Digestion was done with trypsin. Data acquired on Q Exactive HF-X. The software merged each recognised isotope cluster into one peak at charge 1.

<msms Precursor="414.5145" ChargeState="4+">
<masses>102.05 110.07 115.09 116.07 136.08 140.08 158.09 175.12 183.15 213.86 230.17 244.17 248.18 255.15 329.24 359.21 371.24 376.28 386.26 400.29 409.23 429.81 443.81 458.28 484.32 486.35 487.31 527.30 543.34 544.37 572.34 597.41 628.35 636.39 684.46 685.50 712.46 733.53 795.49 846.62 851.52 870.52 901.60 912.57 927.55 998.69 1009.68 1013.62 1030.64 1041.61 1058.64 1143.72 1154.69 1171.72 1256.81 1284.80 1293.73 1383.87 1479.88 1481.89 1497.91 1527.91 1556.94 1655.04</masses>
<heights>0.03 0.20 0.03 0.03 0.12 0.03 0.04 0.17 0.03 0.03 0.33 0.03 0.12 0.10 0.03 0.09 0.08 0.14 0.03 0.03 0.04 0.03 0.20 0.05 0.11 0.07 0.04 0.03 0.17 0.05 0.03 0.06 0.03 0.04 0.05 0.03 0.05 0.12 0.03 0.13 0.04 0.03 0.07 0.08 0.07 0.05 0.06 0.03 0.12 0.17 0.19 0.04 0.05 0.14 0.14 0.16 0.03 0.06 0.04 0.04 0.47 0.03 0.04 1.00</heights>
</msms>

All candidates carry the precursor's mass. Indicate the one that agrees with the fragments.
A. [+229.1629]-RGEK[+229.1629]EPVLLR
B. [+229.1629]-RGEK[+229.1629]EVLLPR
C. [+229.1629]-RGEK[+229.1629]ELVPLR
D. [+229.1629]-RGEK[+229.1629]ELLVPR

D, that is, [+229.1629]-RGEK[+229.1629]ELLVPR.

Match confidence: very high, 99%
Annotated peaks: 102.05: imm E, 158.09: y1-NH3, 175.12: y1, 230.17: tag ion, 255.15: y2-NH3, 371.24: y3, 484.32: y4, 572.34: b3, 597.41: y5, 912.57: b4-NH3, 1030.64: a5, 1041.61: b5-NH3, 1058.64: b5, 1143.72: a6, 1154.69: b6-NH3, 1171.72: b6, 1256.81: a7, 1284.80: b7, 1383.87: b8, 1655.04: precursor